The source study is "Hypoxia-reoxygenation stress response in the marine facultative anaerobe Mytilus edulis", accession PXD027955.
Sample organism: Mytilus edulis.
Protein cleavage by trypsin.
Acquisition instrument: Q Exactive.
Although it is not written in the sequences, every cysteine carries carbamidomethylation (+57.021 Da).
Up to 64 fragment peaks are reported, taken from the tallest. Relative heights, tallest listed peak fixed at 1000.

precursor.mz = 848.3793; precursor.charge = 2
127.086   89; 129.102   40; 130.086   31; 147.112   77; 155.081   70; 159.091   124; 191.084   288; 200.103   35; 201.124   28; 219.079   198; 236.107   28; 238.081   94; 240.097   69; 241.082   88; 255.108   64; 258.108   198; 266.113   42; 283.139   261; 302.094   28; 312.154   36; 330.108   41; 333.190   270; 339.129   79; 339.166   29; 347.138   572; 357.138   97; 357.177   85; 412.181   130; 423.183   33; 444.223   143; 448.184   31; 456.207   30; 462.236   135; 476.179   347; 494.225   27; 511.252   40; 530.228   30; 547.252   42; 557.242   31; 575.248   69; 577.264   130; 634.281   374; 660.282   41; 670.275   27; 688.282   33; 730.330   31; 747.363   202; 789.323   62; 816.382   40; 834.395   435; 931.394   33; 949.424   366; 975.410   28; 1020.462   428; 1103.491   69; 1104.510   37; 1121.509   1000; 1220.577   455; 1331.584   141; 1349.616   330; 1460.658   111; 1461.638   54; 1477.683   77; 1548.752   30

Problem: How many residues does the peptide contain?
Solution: 15 amino acid residues.

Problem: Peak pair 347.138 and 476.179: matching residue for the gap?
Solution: Gap: 129.041 | Match: glutamate (E) | Residue mass: 129.043

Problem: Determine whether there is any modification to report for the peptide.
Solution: Reportable modification: yes; oxidation on M1.

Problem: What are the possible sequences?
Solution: M[Oxidation]AQEVTADSLGDEWK - 0.99

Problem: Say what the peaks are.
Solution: 147.11 = y1, 333.19 = y2, 462.24 = y3, 577.26 = y4, 634.28 = y5, 747.36 = y6, 834.40 = y7, 949.42 = y8, 1020.46 = y9, 1121.51 = y10, 1220.58 = y11, 1349.62 = y12, 1477.68 = y13, 219.08 = b2, 347.14 = b3, 476.18 = b4, 575.25 = b5, 129.10 = y1-H2O, 130.09 = y1-NH3, 444.22 = y3-H2O, 816.38 = y7-H2O, 1103.49 = y10-H2O, 1460.66 = y13-NH3, 155.08 = b2-CH4SO, 283.14 = b3-CH4SO, 330.11 = b3-NH3, 412.18 = b4-CH4SO, 511.25 = b5-CH4SO, 557.24 = b5-H2O, 191.08 = a2, 448.18 = a4, 547.25 = a5, 200.10 = int AQ, 201.12 = int VT, 240.10 = int QE-H2O, 258.11 = int QE, 339.17 = int QEV-H2O, 357.18 = int QEV, 159.09 = immonium W

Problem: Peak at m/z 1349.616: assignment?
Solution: m/z 1349.616, ion y12, the last 12 residues (EVTADSLGDEWK), charge 1+.